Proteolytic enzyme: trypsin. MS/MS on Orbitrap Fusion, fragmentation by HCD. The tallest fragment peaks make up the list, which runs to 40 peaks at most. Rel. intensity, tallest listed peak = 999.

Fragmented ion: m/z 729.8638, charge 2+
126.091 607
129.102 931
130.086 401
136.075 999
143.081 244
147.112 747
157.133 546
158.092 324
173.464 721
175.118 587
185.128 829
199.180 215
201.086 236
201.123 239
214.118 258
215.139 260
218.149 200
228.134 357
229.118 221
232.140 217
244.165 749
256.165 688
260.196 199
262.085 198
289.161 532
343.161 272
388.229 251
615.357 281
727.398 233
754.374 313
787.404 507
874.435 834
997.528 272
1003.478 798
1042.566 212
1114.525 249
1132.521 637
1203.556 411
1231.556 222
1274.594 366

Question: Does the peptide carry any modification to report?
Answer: Negative.

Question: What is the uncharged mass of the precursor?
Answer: First m/z − 1.00728, then × 2: 1457.713 Da.

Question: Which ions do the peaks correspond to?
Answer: y1 +R = 175.118 | y2 +G = 232.140 | y3 +G = 289.161 | y4 +V = 388.229 | y6 +NL = 615.357 | y8 +GD = 787.404 | y9 +S = 874.435 | y10 +E = 1003.478 | y11 +E = 1132.521 | y12 +A = 1203.556 | y13 +A = 1274.594 | b2 +IA = 185.128 | b3 +A = 256.165 | y1-NH3 = 158.092 | a2 = 157.133 | int(AA) = 143.081 | int(AE) = 201.086 | int(AAA) = 214.118 | int(NL) = 228.134 | int(DNL) = 343.161

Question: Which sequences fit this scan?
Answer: IAAAEESGDNLVGGR (confident)

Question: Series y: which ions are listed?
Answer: y1, y2, y3, y4, y6, y8, y9, y10, y11, y12 and y13.